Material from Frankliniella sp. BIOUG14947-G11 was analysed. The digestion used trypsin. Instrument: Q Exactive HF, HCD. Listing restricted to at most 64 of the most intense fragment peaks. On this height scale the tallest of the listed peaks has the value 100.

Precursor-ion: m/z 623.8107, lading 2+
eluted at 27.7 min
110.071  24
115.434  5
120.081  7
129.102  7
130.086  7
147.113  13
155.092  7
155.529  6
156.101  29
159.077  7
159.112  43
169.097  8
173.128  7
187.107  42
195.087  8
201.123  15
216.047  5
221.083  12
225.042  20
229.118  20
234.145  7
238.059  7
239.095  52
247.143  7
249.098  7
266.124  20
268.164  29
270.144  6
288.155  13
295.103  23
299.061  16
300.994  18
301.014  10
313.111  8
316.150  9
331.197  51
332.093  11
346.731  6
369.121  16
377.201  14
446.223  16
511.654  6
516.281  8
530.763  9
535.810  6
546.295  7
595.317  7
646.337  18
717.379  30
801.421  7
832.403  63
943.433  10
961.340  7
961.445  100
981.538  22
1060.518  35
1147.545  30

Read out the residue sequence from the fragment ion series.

Given a precursor m/z of 623.8107 and a charge of 2+, the neutral mass equals 1245.607 Da.

y series (read from the C-terminus; start 19.018, water plus a proton):
y1 147.113: +128.095 = K
y2 234.145: +87.032 = S
y3 331.197: +97.052 = P
y4 446.223: +115.026 = D
y(n) 646.337: +200.114 = a gap, perhaps L/I + S, or T + V
y(n) 717.379: +71.042 = A
y(n) 832.403: +115.024 = D
y(n) 961.445: +129.042 = E
y(n) 1060.518: +99.073 = V
y(n) 1147.545: +87.027 = S
Last y ion to MH+: 99.07 = V

That gives VSVEDA(200.114 Da)DPSK; these steps do not settle the rest.

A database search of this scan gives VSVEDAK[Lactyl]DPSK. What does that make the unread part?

K[Lactyl] weighs 200.116, for the gap of 200.114.
Calculated mass 1245.609 Da; observed 1245.607 Da.

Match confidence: probable, 90%
Annotated peaks: 129.102: y1-H2O, 130.086: y1-NH3, 147.113: y1, 159.112: a2, 169.097: b2-H2O, 187.107: b2, 201.123: VE-CO internal, 229.118: VE internal, 234.145: y2, 268.164: b3-H2O, 288.155: K[Lactyl]D-CO internal, 316.150: K[Lactyl]D internal, 331.197: y3, 446.223: y4, 530.763: y9(2+), 646.337: y5, 717.379: y6, 832.403: y7, 943.433: y8-H2O, 961.445: y8, 1060.518: y9, 1147.545: y10